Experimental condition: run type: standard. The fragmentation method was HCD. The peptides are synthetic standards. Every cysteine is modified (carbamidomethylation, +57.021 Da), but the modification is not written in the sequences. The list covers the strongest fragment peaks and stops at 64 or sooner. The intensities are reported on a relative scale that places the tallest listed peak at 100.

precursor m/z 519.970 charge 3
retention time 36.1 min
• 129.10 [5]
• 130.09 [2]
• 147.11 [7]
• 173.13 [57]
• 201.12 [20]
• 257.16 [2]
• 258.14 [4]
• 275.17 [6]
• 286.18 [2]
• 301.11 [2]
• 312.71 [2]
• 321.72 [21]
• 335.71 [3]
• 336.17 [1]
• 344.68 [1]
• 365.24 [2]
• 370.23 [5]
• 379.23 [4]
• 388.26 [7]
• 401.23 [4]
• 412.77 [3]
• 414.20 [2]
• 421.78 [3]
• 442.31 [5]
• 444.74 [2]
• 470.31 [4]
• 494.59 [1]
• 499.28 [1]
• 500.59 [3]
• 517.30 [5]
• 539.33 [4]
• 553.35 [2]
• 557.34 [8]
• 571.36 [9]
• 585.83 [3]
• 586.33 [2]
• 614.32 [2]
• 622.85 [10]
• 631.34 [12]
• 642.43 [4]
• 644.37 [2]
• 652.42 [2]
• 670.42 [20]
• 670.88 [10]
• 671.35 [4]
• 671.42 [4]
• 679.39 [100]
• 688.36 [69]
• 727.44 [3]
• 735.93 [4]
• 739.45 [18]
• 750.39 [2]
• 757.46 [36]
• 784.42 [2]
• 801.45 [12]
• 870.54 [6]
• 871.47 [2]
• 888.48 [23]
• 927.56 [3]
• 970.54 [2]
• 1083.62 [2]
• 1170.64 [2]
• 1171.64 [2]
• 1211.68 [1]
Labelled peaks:
147.11: y1
275.17: y2
388.26: y3
517.30: y4
631.34: y5
688.36: y6
344.68: y6^2+
801.45: y7
401.23: y7^2+
888.48: y8
444.74: y8^2+
622.85: y11^2+
679.39: y12^2+
735.93: y13^2+
201.12: b2
470.31: b4
571.36: b5
286.18: b5^2+
670.42: b6
335.71: b6^2+
757.46: b7
379.23: b7^2+
870.54: b8
927.56: b9
1170.64: b11
585.83: b11^2+
129.10: y1-H2O
130.09: y1-NH3
257.16: y2-H2O
258.14: y2-NH3
499.28: y4-H2O
336.17: y6-NH3^2+
784.42: y7-NH3
670.88: y12-NH3^2+
553.35: b5-H2O
652.42: b6-H2O
739.45: b7-H2O
370.23: b7-H2O^2+
173.13: a2
442.31: a4
301.11: int GNE
414.20: int LGNE
1171.64: b11 isotope
Best hit: SLIRTVSLGNELQK (99%)
Formula: C67H120N20O22 | Neutral mass: 1556.888 Da | Residues the ladder does not order: none